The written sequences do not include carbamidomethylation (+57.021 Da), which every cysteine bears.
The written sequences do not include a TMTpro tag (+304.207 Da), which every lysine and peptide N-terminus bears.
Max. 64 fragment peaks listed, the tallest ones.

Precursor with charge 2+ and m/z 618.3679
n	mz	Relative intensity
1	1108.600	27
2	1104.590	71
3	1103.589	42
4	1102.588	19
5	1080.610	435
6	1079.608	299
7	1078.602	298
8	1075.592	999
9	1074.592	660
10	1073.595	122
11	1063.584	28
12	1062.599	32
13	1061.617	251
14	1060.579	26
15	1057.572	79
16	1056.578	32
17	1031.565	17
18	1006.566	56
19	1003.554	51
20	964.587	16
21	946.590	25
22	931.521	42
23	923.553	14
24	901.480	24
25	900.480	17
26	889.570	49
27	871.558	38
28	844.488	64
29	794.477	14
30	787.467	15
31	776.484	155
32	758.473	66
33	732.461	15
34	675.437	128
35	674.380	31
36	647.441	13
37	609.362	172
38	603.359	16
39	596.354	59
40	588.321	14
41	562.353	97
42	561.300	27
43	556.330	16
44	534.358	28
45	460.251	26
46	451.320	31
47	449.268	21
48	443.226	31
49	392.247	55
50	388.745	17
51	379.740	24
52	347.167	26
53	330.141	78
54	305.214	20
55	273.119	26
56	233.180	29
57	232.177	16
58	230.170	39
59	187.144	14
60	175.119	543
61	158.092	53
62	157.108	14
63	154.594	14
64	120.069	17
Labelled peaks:
ion	m/z
y1	175.12
y3	347.17
y4	460.25
y5	561.30
y6	674.38
y7	787.47
y8	844.49
b1	392.25
b2	449.27
b3	562.35
b4	675.44
b5	776.48
b6	889.57
b7	946.59
b8	1061.62
y1-H2O	157.11
y1-NH3	158.09
y2-NH3	273.12
y3-NH3	330.14
y4-NH3	443.23
b5-H2O	758.47
b6-H2O	871.56
a3	534.36
a4	647.44
precursor-H2O++	609.36
tag ion	305.21
Best candidate: SGLLTIGDR 99%
Modified residues: only the fixed ones
Formula: C47[13C]7H95N13[15N]2O17
Theoretical neutral mass: 1234.7206 Da
Intensity explained: 35%
Taxon: Mus musculus
Observed mass: 1234.721 Da
Cleavage: one end was not made by the enzyme

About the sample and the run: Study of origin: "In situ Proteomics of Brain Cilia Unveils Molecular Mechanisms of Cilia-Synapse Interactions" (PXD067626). Organism of origin: Mus musculus. The proteins underwent trypsin digestion. Which fragmentation method? HCD.